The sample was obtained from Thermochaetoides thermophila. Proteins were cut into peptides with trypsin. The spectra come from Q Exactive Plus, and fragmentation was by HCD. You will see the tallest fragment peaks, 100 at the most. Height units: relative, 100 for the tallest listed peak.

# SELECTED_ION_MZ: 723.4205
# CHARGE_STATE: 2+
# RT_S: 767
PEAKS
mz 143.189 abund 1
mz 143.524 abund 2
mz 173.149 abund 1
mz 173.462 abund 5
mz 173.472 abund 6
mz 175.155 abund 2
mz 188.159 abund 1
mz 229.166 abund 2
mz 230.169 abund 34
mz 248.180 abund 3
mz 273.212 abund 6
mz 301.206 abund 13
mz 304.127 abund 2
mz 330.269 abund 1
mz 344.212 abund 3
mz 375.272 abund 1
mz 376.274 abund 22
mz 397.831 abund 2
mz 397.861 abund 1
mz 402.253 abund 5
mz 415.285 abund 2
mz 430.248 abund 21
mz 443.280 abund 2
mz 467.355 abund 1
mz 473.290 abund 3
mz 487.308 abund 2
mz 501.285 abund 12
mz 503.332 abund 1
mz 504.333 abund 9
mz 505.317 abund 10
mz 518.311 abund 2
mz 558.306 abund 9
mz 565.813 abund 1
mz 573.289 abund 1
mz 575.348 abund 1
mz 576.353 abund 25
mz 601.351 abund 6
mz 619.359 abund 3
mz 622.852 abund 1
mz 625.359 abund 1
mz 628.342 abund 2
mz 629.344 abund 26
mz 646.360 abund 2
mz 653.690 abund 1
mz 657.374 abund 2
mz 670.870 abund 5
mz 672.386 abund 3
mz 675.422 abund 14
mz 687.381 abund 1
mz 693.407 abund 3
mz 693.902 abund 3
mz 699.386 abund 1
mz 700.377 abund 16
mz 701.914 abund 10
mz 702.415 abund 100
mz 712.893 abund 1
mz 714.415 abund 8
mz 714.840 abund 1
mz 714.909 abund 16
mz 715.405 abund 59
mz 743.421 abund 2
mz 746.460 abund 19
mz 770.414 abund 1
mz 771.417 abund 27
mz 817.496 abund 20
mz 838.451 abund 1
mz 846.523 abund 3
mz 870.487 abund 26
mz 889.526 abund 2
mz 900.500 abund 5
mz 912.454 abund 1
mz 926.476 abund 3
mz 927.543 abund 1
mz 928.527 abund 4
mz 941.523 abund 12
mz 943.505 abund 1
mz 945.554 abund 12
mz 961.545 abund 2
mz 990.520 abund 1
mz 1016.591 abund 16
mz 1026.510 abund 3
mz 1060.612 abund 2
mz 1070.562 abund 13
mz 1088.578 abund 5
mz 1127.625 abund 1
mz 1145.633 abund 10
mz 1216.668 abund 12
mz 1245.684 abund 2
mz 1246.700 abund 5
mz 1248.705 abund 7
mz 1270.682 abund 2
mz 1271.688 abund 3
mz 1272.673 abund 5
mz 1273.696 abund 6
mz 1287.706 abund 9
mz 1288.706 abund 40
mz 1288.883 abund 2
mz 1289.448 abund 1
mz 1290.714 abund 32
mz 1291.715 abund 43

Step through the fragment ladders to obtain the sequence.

Neutral mass 1444.826 Da (precursor m/z 723.4205, 2+).

y-ion series, C-terminus onward, starting at 19.018 (water plus a proton):
y1 376.274: +357.256 = K(+229.16)
y2 505.317: +129.043 = E
y3 576.353: +71.036 = A
y4 675.422: +99.069 = V
y5 746.460: +71.038 = A
y6 817.496: +71.036 = A
y7 945.554: +128.058 = Q
y8 1016.591: +71.037 = A
y9 1145.633: +129.042 = E
MH+ exceeds the last y ion by 300.20, corresponding to A with the terminal +229.16

b ladder as read from the N-terminus, with a proton (1.007) as the base:
b1 301.206: +300.199 = A with the terminal +229.16
b2 430.248: +129.042 = E
b3 501.285: +71.037 = A
b4 629.344: +128.059 = Q
b5 700.377: +71.033 = A
b6 771.417: +71.040 = A
b7 870.487: +99.070 = V
b8 941.523: +71.036 = A
b9 1070.562: +129.039 = E
Final b -> MH+ less water: 357.26 = K(+229.16)

For the matched peptide, [TMT6plex]-AEAQAAVAEK[TMT6plex], the calculated mass is 1444.829 Da.

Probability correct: 0.99
Peaks accounted for: 230.169: cleaved tag, 273.212: a1, 301.206: b1, 376.274: y1, 402.253: a2, 430.248: b2, 487.308: y2-H2O, 501.285: b3, 505.317: y2, 576.353: y3, 601.351: a4, 629.344: b4, 672.386: a5, 675.422: y4, 700.377: b5, 714.415: prec-H2O^2, 714.909: prec-NH3^2, 743.421: a6, 746.460: y5, 771.417: b6, 817.496: y6, 870.487: b7, 927.543: y7-H2O, 928.527: y7-NH3, 941.523: b8, 945.554: y7, 1016.591: y8, 1070.562: b9, 1127.625: y9-H2O, 1145.633: y9